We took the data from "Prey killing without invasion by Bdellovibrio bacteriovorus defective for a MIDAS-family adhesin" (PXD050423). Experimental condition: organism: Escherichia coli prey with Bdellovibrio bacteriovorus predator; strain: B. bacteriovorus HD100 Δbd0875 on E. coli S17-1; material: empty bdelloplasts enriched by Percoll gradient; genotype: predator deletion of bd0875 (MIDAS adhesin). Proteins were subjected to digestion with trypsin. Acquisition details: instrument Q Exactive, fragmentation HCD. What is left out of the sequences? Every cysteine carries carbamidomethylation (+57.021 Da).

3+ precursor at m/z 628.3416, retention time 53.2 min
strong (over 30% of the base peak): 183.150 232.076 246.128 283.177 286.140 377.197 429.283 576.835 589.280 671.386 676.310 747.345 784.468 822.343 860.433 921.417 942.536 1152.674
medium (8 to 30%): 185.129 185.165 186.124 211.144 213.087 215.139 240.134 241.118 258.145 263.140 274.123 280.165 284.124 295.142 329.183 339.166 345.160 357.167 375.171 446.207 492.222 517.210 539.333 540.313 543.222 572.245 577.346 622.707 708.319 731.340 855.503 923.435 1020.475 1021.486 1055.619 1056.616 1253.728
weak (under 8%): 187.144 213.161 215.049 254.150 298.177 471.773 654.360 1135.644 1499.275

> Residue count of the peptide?
18 residues long.

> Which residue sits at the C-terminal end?
It is lysine (K).

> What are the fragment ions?
942.536 is y9, 429.283 is y4, 1152.674 is y11, 283.177 is internal PGK, 860.433 is b17-NH3 2+, 576.835 is y11 2+, 784.468 is y7, 286.140 is b3, 671.386 is y6, 855.503 is y8, 375.171 is internal CIT, 258.145 is a3, 446.207 is internal ACIT, 1253.728 is y12, 345.160 is internal LAC, 540.313 is y5-NH3, 517.210 is b5, 280.165 is internal PIS-H2O, 1056.616 is y10 isotope, 731.340 is b7, 1055.619 is y10, 339.166 is b4-H2O, 1135.644 is y11-NH3, 471.773 is y9 2+, 298.177 is internal PIS, 654.360 is y6-NH3

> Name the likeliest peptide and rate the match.
N[+0.9840]GLACITPISALNQPGKK
Confidence in the match: strong, 95%

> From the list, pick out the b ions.
b3, b5 and b7.

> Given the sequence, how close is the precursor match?
Calculated m/z: 628.3400; error: +2.5 ppm.